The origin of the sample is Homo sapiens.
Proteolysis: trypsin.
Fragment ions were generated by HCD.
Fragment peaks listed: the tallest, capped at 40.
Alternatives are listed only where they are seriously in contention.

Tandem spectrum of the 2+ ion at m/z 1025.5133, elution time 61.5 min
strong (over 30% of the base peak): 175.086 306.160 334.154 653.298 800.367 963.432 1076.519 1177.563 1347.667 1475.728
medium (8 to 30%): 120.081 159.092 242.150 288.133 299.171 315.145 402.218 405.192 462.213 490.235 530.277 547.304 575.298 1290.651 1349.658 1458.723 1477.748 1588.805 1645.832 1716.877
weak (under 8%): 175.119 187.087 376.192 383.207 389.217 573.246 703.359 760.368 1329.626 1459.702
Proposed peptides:
1. FWAGLQGLTIYFYNSNR (0.99)
Mods: none
Theoretical neutral mass: 2049.0108 Da
Error: +0.6 ppm
Protein: Signal-transducing adaptor protein 2 (STAP2, Q9UGK3)
Residues: 39-55
Measured neutral mass: 2049.012 Da
Residues whose order the peaks leave open: F1-W2, S15-N16
Labelled peaks: 963.432 y7, 1347.667 y11, 1177.563 y9, 800.367 y6, 1475.728 y12, 334.154 b2, 306.160 a2, 1076.519 y8, 653.298 y5, 120.081 imm F, 547.304 a5, 490.235 y4, 1290.651 y10, 405.192 b3, 242.150 int. LQ, 462.213 b4, 1716.877 y15, 1645.832 y14, 575.298 b5, 159.092 imm W, 315.145 int. WAG, 1588.805 y13, 299.171 int. GLQ, 376.192 y3, 703.359 b6, 760.368 b7, 175.119 y1